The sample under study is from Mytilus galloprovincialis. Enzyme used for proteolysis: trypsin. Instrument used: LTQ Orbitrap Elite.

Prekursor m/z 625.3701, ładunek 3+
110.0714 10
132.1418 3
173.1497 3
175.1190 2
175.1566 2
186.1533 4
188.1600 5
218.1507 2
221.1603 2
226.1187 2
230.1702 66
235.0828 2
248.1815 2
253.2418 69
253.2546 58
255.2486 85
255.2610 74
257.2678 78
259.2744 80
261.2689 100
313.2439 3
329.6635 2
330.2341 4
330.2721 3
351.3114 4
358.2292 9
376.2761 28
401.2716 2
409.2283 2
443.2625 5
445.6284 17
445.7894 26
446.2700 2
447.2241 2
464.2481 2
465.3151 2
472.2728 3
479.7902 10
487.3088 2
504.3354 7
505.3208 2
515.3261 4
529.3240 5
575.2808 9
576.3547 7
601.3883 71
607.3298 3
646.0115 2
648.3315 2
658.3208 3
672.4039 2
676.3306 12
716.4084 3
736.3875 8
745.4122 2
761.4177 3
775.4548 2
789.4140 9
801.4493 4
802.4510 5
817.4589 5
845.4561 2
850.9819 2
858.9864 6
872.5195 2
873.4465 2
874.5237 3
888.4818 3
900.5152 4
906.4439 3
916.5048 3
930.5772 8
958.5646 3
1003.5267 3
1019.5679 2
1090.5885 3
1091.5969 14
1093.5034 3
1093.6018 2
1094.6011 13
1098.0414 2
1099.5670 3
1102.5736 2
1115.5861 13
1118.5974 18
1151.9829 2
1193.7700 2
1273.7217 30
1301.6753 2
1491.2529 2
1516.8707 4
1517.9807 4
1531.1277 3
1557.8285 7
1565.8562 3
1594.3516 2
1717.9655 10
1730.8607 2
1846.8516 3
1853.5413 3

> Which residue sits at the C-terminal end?
Lysine (K)

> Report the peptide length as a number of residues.
The peptide has 10 residues.

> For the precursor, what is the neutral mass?
In daltons, 1873.088, from (m/z − 1.00728) × 3.

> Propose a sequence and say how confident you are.
[+229.1629]-QNK[+229.1629]EVTDPQK[+229.1629] - very high

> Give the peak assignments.
376.2761	y1
504.3354	y2
601.3883	y3
716.4084	y4
817.4589	y5
1516.8707	y9
358.2292	b1
472.2728	b2
958.5646	b4
479.7902	b4++
529.3240	b5++
1273.7217	b7
487.3088	y2-NH3
330.2341	a1
930.5772	a4
230.1702	tag ion
Probable second peptide in the scan: [+229.1629]-GC[+57.0215]QTLVNHC[+57.0215]AEK[+229.1629] (3+), giving b2 447.2241, y2 505.3208, b3 575.2808, y3 576.3547, b4 676.3306, y4 736.3875, b5 789.4140, y5 873.4465, b6 888.4818